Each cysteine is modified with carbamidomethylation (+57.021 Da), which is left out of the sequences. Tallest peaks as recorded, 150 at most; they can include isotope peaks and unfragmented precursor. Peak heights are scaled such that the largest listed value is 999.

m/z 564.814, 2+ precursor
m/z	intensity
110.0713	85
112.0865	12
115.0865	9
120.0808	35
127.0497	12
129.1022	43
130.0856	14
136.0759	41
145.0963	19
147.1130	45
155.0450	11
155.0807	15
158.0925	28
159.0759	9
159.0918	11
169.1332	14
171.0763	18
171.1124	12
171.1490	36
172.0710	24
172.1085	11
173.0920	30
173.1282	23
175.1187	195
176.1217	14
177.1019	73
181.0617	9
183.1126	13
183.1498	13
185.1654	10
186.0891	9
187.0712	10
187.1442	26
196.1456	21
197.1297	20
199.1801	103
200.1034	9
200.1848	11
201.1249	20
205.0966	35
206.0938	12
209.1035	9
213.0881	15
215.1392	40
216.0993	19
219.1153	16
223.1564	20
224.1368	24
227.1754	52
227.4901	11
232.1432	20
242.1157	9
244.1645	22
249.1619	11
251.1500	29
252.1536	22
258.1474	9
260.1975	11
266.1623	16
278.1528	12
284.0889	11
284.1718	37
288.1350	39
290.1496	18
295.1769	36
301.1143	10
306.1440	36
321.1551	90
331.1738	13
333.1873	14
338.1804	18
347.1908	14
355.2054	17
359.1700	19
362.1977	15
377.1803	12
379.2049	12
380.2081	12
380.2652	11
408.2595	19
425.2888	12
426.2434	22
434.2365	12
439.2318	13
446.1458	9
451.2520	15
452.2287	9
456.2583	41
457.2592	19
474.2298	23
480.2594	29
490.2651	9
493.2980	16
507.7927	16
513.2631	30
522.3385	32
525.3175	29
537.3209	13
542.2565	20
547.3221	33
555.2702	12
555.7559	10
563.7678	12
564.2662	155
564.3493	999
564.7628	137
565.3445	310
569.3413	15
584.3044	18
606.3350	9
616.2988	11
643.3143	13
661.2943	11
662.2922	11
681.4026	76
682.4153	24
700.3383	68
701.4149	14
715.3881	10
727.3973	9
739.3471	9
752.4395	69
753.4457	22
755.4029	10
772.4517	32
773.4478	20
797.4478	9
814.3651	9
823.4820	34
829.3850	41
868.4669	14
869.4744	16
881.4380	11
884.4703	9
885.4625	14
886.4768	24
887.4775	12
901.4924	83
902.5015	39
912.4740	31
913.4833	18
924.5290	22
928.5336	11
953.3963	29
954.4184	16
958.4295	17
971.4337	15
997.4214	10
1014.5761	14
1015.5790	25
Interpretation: GFTAAGVVAAHK
Reliability: 0.99
Elemental formula: C51H81N15O14; Calculated mass: 1127.6087 Da; Intensity explained: 17%; Bonds covered: 9 of 11; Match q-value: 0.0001; From protein: Pyrroline-5-carboxylate reductase 1, mitochondrial (PYCR1, Q58DT4); Location: 18-29; Protein's organism: Bos taurus; Neutral mass: 1127.613 Da
Assigned peaks:
immonium H 110.0713
immonium F 120.0808
y1-H2O 129.1022
y1-NH3 130.0856
y1 147.1130
a2 177.1019
int AAG 200.1034
b2 205.0966
y2-H2O 266.1623
a3 278.1528
y2 284.1718
b3-H2O 288.1350
b3 306.1440
y3-NH3 338.1804
y3 355.2054
b4-H2O 359.1700
b4 377.1803
int VAAH 379.2049
y4 426.2434
y5 525.3175
y7 681.4026
y8 752.4395
y8 13C 753.4457
y9 823.4820
y10 924.5290

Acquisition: Derived from Bos taurus. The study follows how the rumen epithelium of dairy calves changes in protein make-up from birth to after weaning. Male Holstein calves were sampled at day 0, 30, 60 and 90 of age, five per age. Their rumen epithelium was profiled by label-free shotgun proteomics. Recorded for this sample: strain: Holstein; material: rumen epithelium. The protease here was trypsin. Acquired on Q Exactive HF with HCD.